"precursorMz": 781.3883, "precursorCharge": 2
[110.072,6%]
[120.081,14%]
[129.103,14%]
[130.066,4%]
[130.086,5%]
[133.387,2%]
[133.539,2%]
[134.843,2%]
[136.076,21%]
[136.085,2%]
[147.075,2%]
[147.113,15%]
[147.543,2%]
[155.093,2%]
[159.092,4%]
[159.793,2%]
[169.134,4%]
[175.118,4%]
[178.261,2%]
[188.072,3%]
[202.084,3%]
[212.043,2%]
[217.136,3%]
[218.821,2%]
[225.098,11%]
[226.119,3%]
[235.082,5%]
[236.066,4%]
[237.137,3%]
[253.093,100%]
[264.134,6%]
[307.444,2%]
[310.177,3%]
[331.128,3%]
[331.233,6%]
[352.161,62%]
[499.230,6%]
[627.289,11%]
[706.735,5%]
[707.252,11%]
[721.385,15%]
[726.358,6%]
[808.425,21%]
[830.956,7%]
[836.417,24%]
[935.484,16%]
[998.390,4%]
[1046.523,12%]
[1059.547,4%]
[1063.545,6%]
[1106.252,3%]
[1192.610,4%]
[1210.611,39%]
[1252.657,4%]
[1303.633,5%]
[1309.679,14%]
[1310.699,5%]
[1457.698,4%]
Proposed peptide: DHVFQVN[+0.9840]NFEALK (95%)
PTMs: deamidation on N7
Intensity explained: 71%
Cleavages seen: 8 of 12
Protein: Integrin alpha-M (ITGAM, P11215)
Taxon: Homo sapiens
What each peak is: 147.113 = y1; 331.233 = y3; 721.385 = y6; 836.417 = y7; 935.484 = y8; 1063.545 = y9; 1210.611 = y10; 1309.679 = y11; 253.093 = b2; 352.161 = b3; 499.230 = b4; 627.289 = b5; 726.358 = b6; 129.103 = y1-H2O; 130.086 = y1-NH3; 1046.523 = y9-NH3; 1192.610 = y10-H2O; 235.082 = b2-H2O; 225.098 = a2; 237.137 = HV internal; 110.072 = imm(H); 120.081 = imm(F)

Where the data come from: The sample under study is from Homo sapiens. Sample details: material: peripheral blood mononuclear cell nuclear extract; treatment: none (nuclear proteome); extract: nuclear extract, FASP digest; method: label-free, SAX fractionation; fraction: SAX pH 4. Enzymatic digestion was performed using trypsin. Fragmentation was done with HCD.